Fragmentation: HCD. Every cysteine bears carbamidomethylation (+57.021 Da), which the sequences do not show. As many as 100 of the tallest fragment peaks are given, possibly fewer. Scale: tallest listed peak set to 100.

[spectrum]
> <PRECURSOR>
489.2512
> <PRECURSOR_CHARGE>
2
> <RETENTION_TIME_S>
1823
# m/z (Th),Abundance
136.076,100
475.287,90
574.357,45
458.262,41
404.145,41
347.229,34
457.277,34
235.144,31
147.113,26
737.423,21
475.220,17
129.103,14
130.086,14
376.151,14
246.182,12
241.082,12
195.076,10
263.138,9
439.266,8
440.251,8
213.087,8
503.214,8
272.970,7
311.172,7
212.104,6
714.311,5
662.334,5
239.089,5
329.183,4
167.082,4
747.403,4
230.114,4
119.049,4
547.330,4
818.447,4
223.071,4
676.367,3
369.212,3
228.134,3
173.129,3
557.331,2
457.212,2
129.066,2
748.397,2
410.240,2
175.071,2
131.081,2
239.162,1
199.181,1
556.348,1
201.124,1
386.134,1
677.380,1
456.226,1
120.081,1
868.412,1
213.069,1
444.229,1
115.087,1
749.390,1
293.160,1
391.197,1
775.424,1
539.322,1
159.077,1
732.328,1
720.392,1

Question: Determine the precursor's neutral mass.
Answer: 976.488 Da [(m/z − 1.00728) × 2].

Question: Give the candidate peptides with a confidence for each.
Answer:
1) [-17.0265]-QEYVQTVK, confident

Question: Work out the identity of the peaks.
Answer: 129.103 [y1-H2O], 130.086 [y1-NH3], 136.076 [imm. Y], 147.113 [y1], 173.129 [int. TV-CO], 201.124 [int. TV], 212.104 [int. QT-H2O], 213.087 [a2], 223.071 [b2-H2O], 228.134 [int. VQ], 230.114 [int. QT], 235.144 [int. YV-CO], 241.082 [b2], 246.182 [y2], 263.138 [int. YV], 311.172 [int. VQT-H2O], 329.183 [int. VQT], 347.229 [y3], 369.212 [y6^2+], 376.151 [a3], 386.134 [b3-H2O], 391.197 [int. YVQ], 404.145 [b3], 457.277 [y4-H2O], 458.262 [y4-NH3], 475.220 [a4], 475.287 [y4], 503.214 [b4], 556.348 [y5-H2O], 557.331 [y5-NH3], 574.357 [y5], 714.311 [b6-H2O], 720.392 [y6-NH3], 732.328 [b6], 737.423 [y6]